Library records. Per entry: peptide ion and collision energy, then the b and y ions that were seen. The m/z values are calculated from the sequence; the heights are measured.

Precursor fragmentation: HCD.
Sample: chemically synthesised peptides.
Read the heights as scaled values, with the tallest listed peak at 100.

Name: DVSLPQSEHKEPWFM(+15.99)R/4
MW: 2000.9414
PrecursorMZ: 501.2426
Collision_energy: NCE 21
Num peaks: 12
215.103 22 b2
302.135 3 b3
376.681 3 y5++
497.235 5 b9++
529.917 100 y12+++
567.612 9 y13+++
573.779 1 y8++
596.623 86 y14+++
681.817 2 y10++
745.846 1 y11++
752.355 2 y5
794.372 32 y12++

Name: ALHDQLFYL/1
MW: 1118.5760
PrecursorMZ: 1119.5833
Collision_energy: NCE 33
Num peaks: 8
295.165 3 y2
322.187 52 b3
437.214 52 b4
565.273 100 b5
678.357 67 b6
825.425 28 b7
935.462 6 y7
988.489 8 b8

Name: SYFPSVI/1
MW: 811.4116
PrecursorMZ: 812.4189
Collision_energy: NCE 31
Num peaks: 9
132.102 1 y1
231.170 26 y2
251.103 12 b2
318.202 8 y3
398.171 4 b3
415.255 100 y4
495.224 3 b4
562.324 19 y5
681.324 2 b6

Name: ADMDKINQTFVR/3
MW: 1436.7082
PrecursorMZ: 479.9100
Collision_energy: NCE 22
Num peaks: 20
175.119 2 y1
187.071 28 b2
261.655 1 y4++
274.187 3 y2
318.112 1 b3
382.706 1 y6++
394.684 2 b7++
421.256 13 y3
458.713 3 b8++
503.296 7 y8++
509.237 2 b9++
522.303 14 y4
560.809 31 y9++
626.329 100 y10++
650.362 4 y5
674.318 2 b6
683.843 37 y11++
764.405 4 y6
788.361 2 b7
877.489 2 y7

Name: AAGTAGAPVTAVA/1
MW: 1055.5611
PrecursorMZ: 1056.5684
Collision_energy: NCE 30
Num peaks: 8
301.151 15 b4
361.208 12 y4
429.209 30 b6
500.246 58 b7
557.329 100 y6
696.367 20 b9
797.415 9 b10
868.452 16 b11

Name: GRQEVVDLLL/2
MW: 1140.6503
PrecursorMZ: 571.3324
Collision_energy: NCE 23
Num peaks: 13
132.102 7 y1
245.186 25 y2
358.270 1 y3
392.701 10 b7++
449.243 73 b8++
471.231 2 b4
473.297 1 y4
505.785 33 b9++
570.299 6 b5
669.368 11 b6
784.395 26 b7
897.479 100 b8
1010.563 20 b9